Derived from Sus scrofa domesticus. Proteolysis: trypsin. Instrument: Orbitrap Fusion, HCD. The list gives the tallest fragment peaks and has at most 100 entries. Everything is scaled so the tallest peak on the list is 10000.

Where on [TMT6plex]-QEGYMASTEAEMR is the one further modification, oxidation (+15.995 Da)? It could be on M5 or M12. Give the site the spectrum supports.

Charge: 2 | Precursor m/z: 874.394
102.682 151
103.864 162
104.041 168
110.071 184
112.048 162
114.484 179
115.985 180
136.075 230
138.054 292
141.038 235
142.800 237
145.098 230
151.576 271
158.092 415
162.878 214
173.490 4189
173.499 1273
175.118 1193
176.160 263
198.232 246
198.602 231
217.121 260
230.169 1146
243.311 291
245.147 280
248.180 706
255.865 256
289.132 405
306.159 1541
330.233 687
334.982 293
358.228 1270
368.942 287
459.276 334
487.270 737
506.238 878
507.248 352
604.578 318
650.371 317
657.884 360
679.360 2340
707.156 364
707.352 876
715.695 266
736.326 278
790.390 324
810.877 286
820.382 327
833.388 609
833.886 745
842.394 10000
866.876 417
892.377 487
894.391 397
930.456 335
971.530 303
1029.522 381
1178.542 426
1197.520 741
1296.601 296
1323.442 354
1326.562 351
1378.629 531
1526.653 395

Modification at M5 explains y2 at 306.159, y4 at 506.238 and y8 at 894.391; modification at M12 does not. The modification is assigned to M5: [TMT6plex]-QEGYM[Oxidation]ASTEAEMR.

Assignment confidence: secure, 99%
Interpreted peaks: 175.118 y1, 306.159 y2, 506.238 y4, 736.326 y6, 894.391 y8, 358.228 b1, 487.270 b2, 707.352 b4, 158.092 y1-NH3, 289.132 y2-NH3, 1197.520 y11-CH4SO, 1326.562 y12-CH4SO, 790.390 b5-CH4SO, 1178.542 b9-CH4SO, 1378.629 b11-CH4SO, 330.233 a1, 459.276 a2, 679.360 a4, 842.394 p-CH4SO++, 136.075 imm. Y, 230.169 tag ion